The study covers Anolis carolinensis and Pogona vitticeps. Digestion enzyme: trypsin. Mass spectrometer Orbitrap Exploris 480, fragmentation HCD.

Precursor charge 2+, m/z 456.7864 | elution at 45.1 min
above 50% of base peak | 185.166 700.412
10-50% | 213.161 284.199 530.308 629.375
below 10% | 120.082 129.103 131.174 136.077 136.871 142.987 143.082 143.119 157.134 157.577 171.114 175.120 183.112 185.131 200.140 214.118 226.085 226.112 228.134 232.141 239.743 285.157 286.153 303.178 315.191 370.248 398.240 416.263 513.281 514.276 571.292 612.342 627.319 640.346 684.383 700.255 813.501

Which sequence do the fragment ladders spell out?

Neutral precursor mass: 911.558 Da, from m/z 456.7864 at charge 2+.

y series, C-terminal residue first, counted from water plus a proton (19.018):
y1 175.120: +156.102 = R
y2 232.141: +57.021 = G
y3 303.178: +71.037 = A
y4 416.263: +113.085 = L/I
y5 530.308: +114.045 = N
y6 629.375: +99.067 = V
y7 700.412: +71.037 = A
y8 813.501: +113.089 = L/I
Last y ion to MH+: 99.06 = V

From a start of one proton (1.007), the b ions read from the N-terminal end:
b2 213.161: +212.154 = a gap consistent with L/I + V
b3 284.199: +71.038 = A

The peptide VIAVNIAGR is the match, with a theoretical mass of 911.555 Da. Telling L from I takes more than these masses.

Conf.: 99%
Peak annotations: {"y_7": 700.412, "a_2": 185.166, "y_5": 530.308, "y_6": 629.375, "b_2": 213.161, "b_3": 284.199, "y_8": 813.501, "y_3": 303.178, "int AV-CO": 143.119, "int AVN": 285.157, "y_4": 416.263, "y_1": 175.120, "int NI": 228.134, "int IA": 185.131, "int AV": 171.114, "y_5-NH3": 513.281, "y_3-NH3": 286.153, "int IAVN": 398.240, "int NI-CO": 200.140, "y_2": 232.141, "int IA-CO": 157.134, "int VN": 214.118, "y_6(2+)": 315.191, "y_6-NH3": 612.342}